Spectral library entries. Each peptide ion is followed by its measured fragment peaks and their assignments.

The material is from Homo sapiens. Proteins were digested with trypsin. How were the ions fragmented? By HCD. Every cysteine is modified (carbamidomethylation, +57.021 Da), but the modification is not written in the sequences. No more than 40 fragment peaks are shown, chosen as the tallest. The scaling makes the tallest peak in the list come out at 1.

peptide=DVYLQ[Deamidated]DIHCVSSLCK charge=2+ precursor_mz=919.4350
1460.684(0.116) (y12)
1348.591(0.108)
1347.608(0.124) (y11)
1330.577(0.153) (y11-NH3)
1226.631(0.150)
1220.551(0.115)
1219.570(0.208)
1218.561(0.107) (y10)
1104.516(0.053)
991.452(0.209)
990.444(0.132) (y8)
854.398(0.062)
853.383(0.148) (y7)
830.436(0.051)
812.385(0.143) (y13(2+))
734.339(0.059)
730.857(0.063) (y12(2+))
674.314(0.102) (y11(2+))
594.291(0.105) (y5)
492.252(0.054)
378.166(0.534) (b3)
307.144(0.285) (y2)
249.159(0.053)
242.150(0.053)
228.134(0.056)
215.102(0.317) (b2)
201.123(0.065) (int. SL)
187.108(0.226) (a2)
173.128(0.164) (int. SL-CO)
155.127(0.131)
147.113(0.208) (y1)
143.118(0.053)
137.116(0.117)
136.076(1.000) (immonium Y)
133.043(0.101) (immonium C(cam))
130.086(0.063) (y1-NH3)
129.102(0.242) (y1-H2O)
120.081(0.176)
110.072(0.238) (immonium H)
101.071(0.103)
Estimated confidence: probable

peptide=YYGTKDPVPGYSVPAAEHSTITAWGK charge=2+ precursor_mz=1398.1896
2068.051(0.214) (y20)
1871.930(0.562) (y18)
1554.793(0.123) (y15)
1467.761(0.081) (y14)
1427.685(0.185) (b13)
1389.183(0.110) (prec-H2O(2+))
1368.691(0.601) (y13)
1297.127(0.113)
1241.581(0.092) (b11)
1203.586(0.068) (b23(2+))
1200.601(0.064) (y11)
1000.519(0.178) (y9)
936.970(0.105) (y18(2+)+i)
936.469(0.081) (y18(2+))
924.446(0.986) (b8)
906.435(0.133) (b8-H2O)
896.451(0.131) (a8)
863.461(0.140) (y8)
825.376(0.077) (b7)
782.370(0.080)
776.431(0.082) (y7)
728.324(1.000) (b6)
710.313(0.253) (b6-H2O)
675.384(0.073) (y6)
613.299(0.108) (b5)
598.321(0.120)
595.289(0.068) (b5-H2O)
562.298(0.241) (y5)
485.203(0.146) (b4)
461.250(0.168) (y4)
440.250(0.104) (int. KDPV)
402.199(0.140) (int. GTKD)
390.214(0.142) (y3)
327.134(0.088) (b2)
299.139(0.099) (a2)
287.172(0.096) (int. GTK)
230.150(0.079) (int. TK)
204.135(0.073) (y2)
136.076(0.075) (immonium Y)
129.102(0.185) (y1-H2O)
Estimated confidence: secure